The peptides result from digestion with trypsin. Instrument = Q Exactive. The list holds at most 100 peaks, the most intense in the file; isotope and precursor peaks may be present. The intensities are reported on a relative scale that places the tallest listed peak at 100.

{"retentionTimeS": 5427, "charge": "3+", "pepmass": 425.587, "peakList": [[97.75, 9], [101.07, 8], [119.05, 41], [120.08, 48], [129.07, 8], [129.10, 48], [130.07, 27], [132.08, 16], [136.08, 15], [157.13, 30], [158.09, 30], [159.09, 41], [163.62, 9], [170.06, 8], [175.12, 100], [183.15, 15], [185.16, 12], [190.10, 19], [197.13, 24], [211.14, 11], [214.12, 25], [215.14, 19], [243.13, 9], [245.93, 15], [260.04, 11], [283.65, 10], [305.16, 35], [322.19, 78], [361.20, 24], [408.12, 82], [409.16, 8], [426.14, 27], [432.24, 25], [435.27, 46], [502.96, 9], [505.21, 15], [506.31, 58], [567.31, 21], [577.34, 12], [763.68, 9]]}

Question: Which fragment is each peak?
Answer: 175.12 [y1 +R], 322.19 [y2 +F], 435.27 [y3 +I], 506.31 [y4 +A], 577.34 [y5 +A], 243.13 [b2 +EL], 158.09 [y1-NH3], 305.16 [y2-NH3], 215.14 [a2], 120.08 [immonium F]

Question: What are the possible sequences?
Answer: ELVKDLAAIFR
Assignment confidence: 99%

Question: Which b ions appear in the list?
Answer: b2.

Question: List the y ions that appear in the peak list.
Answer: y1, y2, y3, y4 and y5.

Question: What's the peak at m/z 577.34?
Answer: m/z: 577.34 | Ion: y5 | Description: the last 5 residues (AAIFR), charge 1+

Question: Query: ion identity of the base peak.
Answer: m/z 175.12 = y1; the last residue (R), charge 1+.